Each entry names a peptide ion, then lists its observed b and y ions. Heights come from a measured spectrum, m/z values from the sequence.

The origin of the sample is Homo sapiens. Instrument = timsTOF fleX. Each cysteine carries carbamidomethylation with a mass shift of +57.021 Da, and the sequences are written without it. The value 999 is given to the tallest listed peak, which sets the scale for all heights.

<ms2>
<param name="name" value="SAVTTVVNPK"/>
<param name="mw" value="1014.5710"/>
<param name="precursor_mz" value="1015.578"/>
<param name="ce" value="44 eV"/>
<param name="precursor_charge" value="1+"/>
<mz_array>772.420 658.377 657.393 559.309 556.345 457.277 358.208</mz_array>
<intensity_array>381 639 453 494 422 247 999</intensity_array>
<annotation>"b8" "b7" "y6" "b6" "y5" "y4" "y3"</annotation>
</ms2>

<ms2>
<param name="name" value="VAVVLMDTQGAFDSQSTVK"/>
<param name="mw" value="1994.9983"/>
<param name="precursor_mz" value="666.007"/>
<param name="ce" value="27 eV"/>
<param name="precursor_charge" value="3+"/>
<mz_array>1514.679 1383.639 1167.564 1085.566 1039.505 1014.529 982.484 957.507 913.454 911.447 863.919 829.449 814.385 764.378 757.843 728.401 692.323 649.352 634.810 613.374 584.286 562.320 520.256 491.746 482.334 456.227 434.261 369.250 347.229 270.181</mz_array>
<intensity_array>190 247 108 268 227 335 546 278 278 762 165 340 448 803 494 149 587 340 299 602 196 175 448 402 556 999 237 592 397 273</intensity_array>
<annotation>"y14" "y13" "y11" "b11" "y10" "b10" "y9" "b9" "y17 2+" "y8" "y16 2+" "b8" "y15 2+" "y7" "y14 2+" "b7" "y13 2+" "y6" "y12 2+" "b6" "y11 2+" "y5" "y10 2+" "y9 2+" "b5" "y8 2+" "y4" "b4" "y3" "b3"</annotation>
</ms2>

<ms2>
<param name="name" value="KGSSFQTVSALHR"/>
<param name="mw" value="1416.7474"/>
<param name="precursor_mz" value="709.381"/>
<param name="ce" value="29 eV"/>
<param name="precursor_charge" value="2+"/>
<mz_array>1289.660 1243.643 1058.574 911.506 835.431 783.447 682.399 635.315 583.331 507.256 496.299 425.262</mz_array>
<intensity_array>164 278 873 607 607 948 721 405 999 784 999 619</intensity_array>
<annotation>"y12" "b12" "y9" "y8" "b8" "y7" "y6" "b6" "y5" "b5" "y4" "y3"</annotation>
</ms2>

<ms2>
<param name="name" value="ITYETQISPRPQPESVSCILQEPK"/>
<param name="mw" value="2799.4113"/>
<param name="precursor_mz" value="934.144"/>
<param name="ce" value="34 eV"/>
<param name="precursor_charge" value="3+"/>
<mz_array>1293.647 1033.041 976.499 932.983 820.918 736.351 507.245</mz_array>
<intensity_array>88 495 884 999 469 699 557</intensity_array>
<annotation>"y22 2+" "y18 2+" "y17 2+" "y16 2+" "b14 2+" "b6" "b4"</annotation>
</ms2>

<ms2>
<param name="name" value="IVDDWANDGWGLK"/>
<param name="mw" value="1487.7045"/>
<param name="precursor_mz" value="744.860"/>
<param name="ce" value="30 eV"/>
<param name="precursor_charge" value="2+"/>
<mz_array>1375.628 1276.559 1172.501 1161.532 1046.505 929.400 860.426 814.373 789.389 700.330 675.346 629.293 560.319 503.298 443.214 328.187 213.160</mz_array>
<intensity_array>353 542 268 516 771 398 901 450 999 431 516 418 392 144 816 659 418</intensity_array>
<annotation>"y12" "y11" "b10" "y10" "y9" "b8" "y8" "b7" "y7" "b6" "y6" "b5" "y5" "y4" "b4" "b3" "b2"</annotation>
</ms2>

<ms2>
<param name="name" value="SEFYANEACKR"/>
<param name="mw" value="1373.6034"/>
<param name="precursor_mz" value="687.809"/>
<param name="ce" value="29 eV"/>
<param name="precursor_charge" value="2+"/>
<mz_array>1158.536 1011.468 848.404 841.336 777.367 663.324 534.282 527.214 364.150</mz_array>
<intensity_array>436 446 670 531 999 617 106 680 638</intensity_array>
<annotation>"y9" "y8" "y7" "b7" "y6" "y5" "y4" "b4" "b3"</annotation>
</ms2>

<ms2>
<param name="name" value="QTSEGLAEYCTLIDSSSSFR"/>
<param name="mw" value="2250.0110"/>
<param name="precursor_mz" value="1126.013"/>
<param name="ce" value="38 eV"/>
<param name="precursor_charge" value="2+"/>
<mz_array>1466.683 1272.589 1139.467 1011.511 785.342 687.331 583.283 496.251 446.188</mz_array>
<intensity_array>679 423 397 525 833 128 704 999 986</intensity_array>
<annotation>"b13" "y11" "b10" "y9" "y7" "b7" "y5" "y4" "b4"</annotation>
</ms2>

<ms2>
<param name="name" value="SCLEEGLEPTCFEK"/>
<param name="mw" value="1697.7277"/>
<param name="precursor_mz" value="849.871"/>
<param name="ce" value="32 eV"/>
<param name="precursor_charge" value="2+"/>
<mz_array>1338.588 1209.546 1023.482 918.387 910.398 789.345 781.355 583.254</mz_array>
<intensity_array>999 361 595 531 202 414 670 755</intensity_array>
<annotation>"y11" "y10" "y8" "b8" "y7" "b7" "y6" "y4"</annotation>
</ms2>

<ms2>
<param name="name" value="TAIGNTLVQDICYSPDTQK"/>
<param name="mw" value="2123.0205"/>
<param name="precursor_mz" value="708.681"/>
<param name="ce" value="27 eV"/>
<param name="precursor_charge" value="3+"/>
<mz_array>1226.536 1126.610 998.425 898.499 838.394 783.877 770.441 727.335 677.801 675.331 588.299 558.288 499.716 457.241</mz_array>
<intensity_array>192 253 178 267 985 883 267 438 404 383 383 622 999 301</intensity_array>
<annotation>"y10" "b11" "y8" "b9" "y7" "y13 2+" "b8" "y12 2+" "y11 2+" "y6" "y5" "b6" "y8 2+" "b5"</annotation>
</ms2>

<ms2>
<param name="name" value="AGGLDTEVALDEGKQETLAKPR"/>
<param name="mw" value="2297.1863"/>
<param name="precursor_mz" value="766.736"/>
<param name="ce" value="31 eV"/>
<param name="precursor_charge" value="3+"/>
<mz_array>1000.518 943.005 892.481 827.960 814.478 814.394 742.907 685.436 515.246 414.198</mz_array>
<intensity_array>643 811 356 999 455 228 979 534 564 801</intensity_array>
<annotation>"y18 2+" "y17 2+" "y16 2+" "y15 2+" "y7" "b9" "y13 2+" "y6" "b6" "b5"</annotation>
</ms2>

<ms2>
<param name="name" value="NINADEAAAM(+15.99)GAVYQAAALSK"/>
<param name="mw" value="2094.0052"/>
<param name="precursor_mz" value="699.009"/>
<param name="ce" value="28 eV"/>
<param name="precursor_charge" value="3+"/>
<mz_array>1296.662 1145.489 1078.589 1021.568 950.531 934.446 870.395 851.462 799.358 728.321 719.872 688.399 613.316 560.340 528.241 489.303</mz_array>
<intensity_array>59 327 248 418 359 692 444 999 320 59 653 444 353 327 150 392</intensity_array>
<annotation>"y13" "b12" "y11" "y10" "y9" "y19 2+" "b9" "y8" "b8" "b7" "y15 2+" "y7" "y12 2+" "y6" "b5" "y5"</annotation>
</ms2>

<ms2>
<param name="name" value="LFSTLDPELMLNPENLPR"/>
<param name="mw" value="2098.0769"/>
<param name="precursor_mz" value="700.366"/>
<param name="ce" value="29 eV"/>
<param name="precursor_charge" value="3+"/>
<mz_array>1374.697 1147.570 1083.562 1016.530 952.521 903.446 839.437 725.394 711.874 677.350 628.341 562.324 542.284 499.299 449.239 420.222 261.160</mz_array>
<intensity_array>446 500 77 246 254 261 500 968 891 300 346 492 599 999 446 722 907</intensity_array>
<annotation>"b12" "b10" "y9" "b9" "y8" "b8" "y7" "y6" "y12 2+" "b6" "y5" "b5" "y9 2+" "y4" "b4" "y7 2+" "b2"</annotation>
</ms2>

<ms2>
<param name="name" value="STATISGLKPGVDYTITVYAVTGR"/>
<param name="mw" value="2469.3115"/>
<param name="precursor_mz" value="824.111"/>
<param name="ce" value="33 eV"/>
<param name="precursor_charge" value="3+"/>
<mz_array>1491.769 1390.721 1358.695 1243.668 1227.658 1141.623 1112.631 1106.105 1080.605 1069.573 1055.581 1020.038 999.039 984.520 979.557 956.541 955.523 927.012 902.988 870.470 866.473 859.488 853.454 806.422 765.425 746.388 731.393 695.864 666.357 622.338 614.333 561.288 540.806 503.294 490.282 474.256 433.740 432.257 383.216 361.172 333.188</mz_array>
<intensity_array>71 164 153 133 31 161 76 212 170 159 119 125 441 224 153 147 212 317 164 184 518 229 309 178 325 999 127 280 889 175 184 243 235 286 243 297 195 272 266 173 173</intensity_array>
<annotation>"b15" "b14" "y12" "y11" "b13" "y22 2+" "b12" "y21 2+" "y10" "b21 2+" "y20 2+" "b20 2+" "y19 2+" "b19 2+" "y9" "b10" "y18 2+" "y17 2+" "b18 2+" "y16 2+" "y8" "b9" "b17 2+" "y15 2+" "y7" "b15 2+" "b8" "b14 2+" "y6" "y11 2+" "b13 2+" "b6" "y10 2+" "y5" "y9 2+" "b5" "y8 2+" "y4" "y7 2+" "b4" "y3"</annotation>
</ms2>